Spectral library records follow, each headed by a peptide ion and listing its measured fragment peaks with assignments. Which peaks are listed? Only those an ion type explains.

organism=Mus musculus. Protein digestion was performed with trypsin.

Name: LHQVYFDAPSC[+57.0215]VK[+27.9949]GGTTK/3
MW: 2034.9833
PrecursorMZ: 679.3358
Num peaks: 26
110.072 87 immonium H
120.081 67 immonium F
129.102 39 y1-H2O
133.043 19 immonium C(cam)
136.076 50 immonium Y
147.113 23 y1
223.154 20 a2
248.160 14 y2
251.150 78 b2
345.122 12 int PSC[+57.0215]
379.208 56 b3
426.164 14 int YFD
463.251 66 y5
478.274 50 b4
531.765 100 y10²⁺
619.341 81 y6
641.339 44 b5
718.410 44 y7
788.409 15 b6
878.438 50 y8
903.435 46 b7
947.468 14 y9-H2O
965.470 78 y9
974.474 51 b8
1044.516 18 y10-H2O
1062.524 72 y10
ID confidence: probable, 90%

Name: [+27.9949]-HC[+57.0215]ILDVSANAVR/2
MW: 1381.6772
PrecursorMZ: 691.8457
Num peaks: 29
110.071 37 immonium H
133.043 8 immonium C(cam)
166.061 30 b1
175.119 33 y1
201.123 17 int LD-CO
229.118 7 int LD
246.127 10 int C[+57.0215]I-CO
274.121 5 int C[+57.0215]I
274.187 9 y2
298.096 34 a2
308.081 16 b2-H2O
326.091 100 b2
345.224 5 y3
387.203 8 int C[+57.0215]IL
411.180 14 a3
421.161 9 b3-H2O
439.175 34 b3
459.269 6 y4
530.305 8 y5
552.259 9 b4
617.336 36 y6
649.275 7 b5-H2O
667.286 19 b5
682.839 61 p-H2O²⁺
716.404 50 y7
831.429 72 y8
944.515 93 y9
1057.599 50 y10
1217.629 22 y11
ID confidence: probable, 90%

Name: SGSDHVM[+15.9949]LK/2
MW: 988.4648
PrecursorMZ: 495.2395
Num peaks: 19
110.071 66 immonium H
117.066 16 a2
129.102 100 y1-H2O
130.087 37 y1-NH3
145.060 29 b2
147.113 60 y1
232.091 12 b3
260.196 16 y2
322.184 12 y5²⁺
407.233 10 y3
419.724 17 y8-CH4SO²⁺
423.215 20 y7²⁺
451.724 23 y8²⁺
463.239 42 p-CH4SO²⁺
486.241 21 p-H2O²⁺
506.301 19 y4
583.246 16 b6
643.363 12 y5
730.282 14 b7
ID confidence: secure, 99%

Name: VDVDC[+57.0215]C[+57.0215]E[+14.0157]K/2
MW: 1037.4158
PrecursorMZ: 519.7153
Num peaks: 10
129.102 100 y1-H2O
130.086 39 y1-NH3
147.113 47 y1
187.107 28 a2
215.102 36 b2
450.200 11 y3
610.234 35 y4
725.258 45 y5
824.324 46 y6
939.353 46 y7
ID confidence: probable, 90%

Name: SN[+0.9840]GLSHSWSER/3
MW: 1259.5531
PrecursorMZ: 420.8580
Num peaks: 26
110.072 48 immonium H
112.087 6 immonium R-NH3
143.118 30 int GL-CO
158.093 12 y1-NH3
171.112 13 int GL
175.071 44 a2
175.119 49 y1
197.103 9 int SH-CO
201.123 36 int LS
203.066 29 b2
225.098 37 int SH
260.088 7 b3
391.192 19 y3
392.180 14 y6-H2O²⁺
401.185 38 y6²⁺
435.695 18 b8²⁺
444.702 33 y7²⁺
501.247 8 y8²⁺
520.751 11 y9-H2O²⁺
529.754 41 y9²⁺
577.272 33 y4
578.263 19 y10-H2O²⁺
587.265 11 y10²⁺
664.304 100 y5
801.362 22 y6
888.392 31 y7
ID confidence: secure, 99%